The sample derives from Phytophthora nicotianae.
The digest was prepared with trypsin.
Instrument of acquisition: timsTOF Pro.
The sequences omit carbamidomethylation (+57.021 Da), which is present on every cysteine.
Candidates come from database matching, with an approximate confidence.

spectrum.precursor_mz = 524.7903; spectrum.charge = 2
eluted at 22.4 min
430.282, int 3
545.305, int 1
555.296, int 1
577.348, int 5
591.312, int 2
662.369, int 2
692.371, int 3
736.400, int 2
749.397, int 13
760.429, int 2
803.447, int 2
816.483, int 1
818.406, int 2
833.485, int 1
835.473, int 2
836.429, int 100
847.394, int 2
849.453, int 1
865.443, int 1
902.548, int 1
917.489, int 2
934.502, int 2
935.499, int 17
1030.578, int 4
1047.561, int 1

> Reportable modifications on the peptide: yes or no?
No, none.

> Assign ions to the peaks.
- y4, 430.282
- y5, 577.348
- y6, 692.371
- y7, 749.397
- y8, 836.429
- y9, 935.499
- y9-H2O, 917.489

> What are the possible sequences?
IVSGDFAIAR
Match confidence: very likely

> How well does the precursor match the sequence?
The expected m/z is 524.7929, making the error -5.0 ppm.

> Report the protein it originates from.
glutamate--tRNA ligase (AM587_10015602, A0A0W8CDI3), residues 200 to 209 (other genes whose proteins hold it: 3).

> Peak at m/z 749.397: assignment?
Identity of m/z 749.397: y7 - the last 7 residues (GDFAIAR), charge 1+.